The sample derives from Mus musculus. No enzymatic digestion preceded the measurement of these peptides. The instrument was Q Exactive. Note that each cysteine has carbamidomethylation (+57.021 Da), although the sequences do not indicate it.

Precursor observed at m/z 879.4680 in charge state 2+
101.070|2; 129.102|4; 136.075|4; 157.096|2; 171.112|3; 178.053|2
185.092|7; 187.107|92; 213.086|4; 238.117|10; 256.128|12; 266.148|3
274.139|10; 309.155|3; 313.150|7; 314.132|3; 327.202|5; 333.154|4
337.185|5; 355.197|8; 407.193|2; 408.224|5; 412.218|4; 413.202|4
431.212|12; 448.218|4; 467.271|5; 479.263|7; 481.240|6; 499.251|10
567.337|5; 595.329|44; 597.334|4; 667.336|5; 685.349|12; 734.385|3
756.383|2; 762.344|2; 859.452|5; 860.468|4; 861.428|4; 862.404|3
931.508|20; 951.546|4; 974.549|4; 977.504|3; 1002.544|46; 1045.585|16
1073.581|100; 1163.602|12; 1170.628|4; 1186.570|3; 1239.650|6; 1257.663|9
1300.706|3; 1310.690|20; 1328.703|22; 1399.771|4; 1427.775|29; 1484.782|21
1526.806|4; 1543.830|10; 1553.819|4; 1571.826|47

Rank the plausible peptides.
1. RAPAAQPPAAAAPSAVGSPA, 0.99

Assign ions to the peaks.
| m/z | ion |
|---|---|
| 101.070 | imm. Q |
| 129.102 | int(VG-CO) |
| 157.096 | int(VG) |
| 171.112 | int(AV) |
| 185.092 | int(PS) |
| 187.107 | y2 |
| 256.128 | y3-H2O |
| 266.148 | int(PPA) |
| 274.139 | y3 |
| 313.150 | y4-H2O |
| 337.185 | int(PPAA) |
| 355.197 | int(PSAV) |
| 408.224 | int(PPAAA) |
| 412.218 | y5-H2O |
| 467.271 | b5 |
| 479.263 | int(PPAAAA) |
| 499.251 | int(PSAVGS) |
| 567.337 | a6 |
| 595.329 | b6 |
| 667.336 | y8-H2O |
| 685.349 | y8 |
| 734.385 | b17-NH3^2 |
| 756.383 | y9 |
| 860.468 | b9 |
| 931.508 | b10 |
| 974.549 | a11 |
| 1002.544 | b11 |
| 1045.585 | a12 |
| 1073.581 | b12 |
| 1163.602 | y14 |
| 1170.628 | b13 |
| 1239.650 | b14-H2O |
| 1257.663 | b14 |
| 1300.706 | a15 |
| 1310.690 | b15-H2O |
| 1328.703 | b15 |
| 1399.771 | a16 |
| 1427.775 | b16 |
| 1484.782 | b17 |
| 1543.830 | a18 |
| 1553.819 | b18-H2O |
| 1571.826 | b18 |

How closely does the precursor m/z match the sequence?
Calc. m/z 879.4683, error -0.3 ppm.

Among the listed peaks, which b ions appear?
b5, b6, b9, b10, b11, b12, b13, b14, b15, b16, b17 and b18.